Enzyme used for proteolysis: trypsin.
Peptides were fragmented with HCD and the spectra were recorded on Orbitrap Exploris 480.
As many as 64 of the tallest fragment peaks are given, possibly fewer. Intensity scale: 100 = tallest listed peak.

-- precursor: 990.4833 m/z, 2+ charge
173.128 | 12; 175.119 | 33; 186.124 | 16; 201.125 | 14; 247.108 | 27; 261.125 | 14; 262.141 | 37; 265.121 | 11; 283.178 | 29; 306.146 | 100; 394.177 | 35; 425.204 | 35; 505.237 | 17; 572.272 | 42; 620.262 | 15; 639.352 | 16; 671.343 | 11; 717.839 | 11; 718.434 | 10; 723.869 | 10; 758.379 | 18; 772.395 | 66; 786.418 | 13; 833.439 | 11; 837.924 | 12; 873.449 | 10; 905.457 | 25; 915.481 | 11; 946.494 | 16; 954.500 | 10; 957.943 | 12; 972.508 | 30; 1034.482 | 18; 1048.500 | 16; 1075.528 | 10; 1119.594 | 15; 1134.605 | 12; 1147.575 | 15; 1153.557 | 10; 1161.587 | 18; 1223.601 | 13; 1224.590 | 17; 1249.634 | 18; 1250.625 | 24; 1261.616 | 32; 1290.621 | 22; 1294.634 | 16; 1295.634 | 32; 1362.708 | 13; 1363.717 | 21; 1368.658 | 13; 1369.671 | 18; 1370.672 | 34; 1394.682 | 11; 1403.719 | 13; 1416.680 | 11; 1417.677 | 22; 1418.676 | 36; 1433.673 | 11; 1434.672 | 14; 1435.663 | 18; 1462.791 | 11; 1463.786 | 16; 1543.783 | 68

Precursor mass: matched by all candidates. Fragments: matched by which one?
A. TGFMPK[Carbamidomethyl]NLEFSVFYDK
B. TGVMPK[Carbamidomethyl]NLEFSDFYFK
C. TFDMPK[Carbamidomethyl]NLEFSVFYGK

Option A, TGFMPK[Carbamidomethyl]NLEFSVFYDK.

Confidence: highly likely
Annotated peaks: 306.15 = b3, 1543.78 = y12, 772.40 = y12^2+, 572.27 = y4, 262.14 = y2, 425.20 = y3, 1261.62 = y10, 905.46 = y7, 1034.48 = y8, 758.38 = y6, 946.49 = b8, 639.35 = int(PK[Carbamidomethyl]NLE), 1147.58 = y9, 786.42 = int(PK[Carbamidomethyl]NLEF), 837.92 = y13^2+, 671.34 = y5, 1075.53 = b9, 723.87 = y11^2+